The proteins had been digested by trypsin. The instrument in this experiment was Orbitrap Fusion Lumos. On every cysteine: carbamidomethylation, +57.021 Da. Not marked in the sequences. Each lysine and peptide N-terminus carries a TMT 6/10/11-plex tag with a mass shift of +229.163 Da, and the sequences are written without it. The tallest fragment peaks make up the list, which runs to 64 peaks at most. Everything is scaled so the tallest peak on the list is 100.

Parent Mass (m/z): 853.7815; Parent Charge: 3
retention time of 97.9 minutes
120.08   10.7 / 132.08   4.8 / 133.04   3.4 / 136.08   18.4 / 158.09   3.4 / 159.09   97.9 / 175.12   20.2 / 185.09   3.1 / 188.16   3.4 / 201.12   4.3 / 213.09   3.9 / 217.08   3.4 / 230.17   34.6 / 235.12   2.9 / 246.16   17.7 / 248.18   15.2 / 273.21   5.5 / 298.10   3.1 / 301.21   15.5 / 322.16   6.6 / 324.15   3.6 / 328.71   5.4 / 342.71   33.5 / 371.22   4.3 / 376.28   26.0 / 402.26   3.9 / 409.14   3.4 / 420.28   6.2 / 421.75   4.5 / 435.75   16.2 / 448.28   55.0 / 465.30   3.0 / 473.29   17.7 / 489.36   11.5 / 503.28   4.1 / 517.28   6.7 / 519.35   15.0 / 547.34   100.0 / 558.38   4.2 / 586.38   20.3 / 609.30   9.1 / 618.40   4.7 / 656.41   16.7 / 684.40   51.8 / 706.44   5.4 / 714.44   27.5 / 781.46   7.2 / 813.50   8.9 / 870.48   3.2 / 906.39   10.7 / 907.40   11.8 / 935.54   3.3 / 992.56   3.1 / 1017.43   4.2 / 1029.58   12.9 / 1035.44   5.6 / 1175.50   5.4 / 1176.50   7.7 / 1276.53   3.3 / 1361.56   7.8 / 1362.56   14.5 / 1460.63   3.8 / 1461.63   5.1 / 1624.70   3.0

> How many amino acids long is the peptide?
Its length is 20 residues.

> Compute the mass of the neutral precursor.
Multiplying (m/z − 1.00728) by 3 gives a neutral mass of 2558.323 Da.

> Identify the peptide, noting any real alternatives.
ATAIQVTDISGGCGAM[Oxidation]YEIK [very high, 99%]

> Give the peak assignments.
230.17 is cleaved tag; 714.44 is b5; 376.28 is y1; 586.38 is b4; 136.08 is Y immonium; 473.29 is b3; 301.21 is b1; 1029.58 is b8; 489.36 is y2; 813.50 is b6; 781.46 is y4; 273.21 is a1; 618.40 is y3; 558.38 is a4; 402.26 is b2; 133.04 is C(cam) immonium; 935.54 is y6-CH4SO; 992.56 is y7-CH4SO

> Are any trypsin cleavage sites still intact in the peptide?
The peptide contains none.

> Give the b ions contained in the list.
b1, b2, b3, b4, b5, b6 and b8.

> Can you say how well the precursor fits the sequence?
That is an error of +3.9 ppm, since the calculated m/z is 853.7781.

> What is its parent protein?
BolA-like protein 3 (Bola3, Q8CEI1), residues 50 to 69.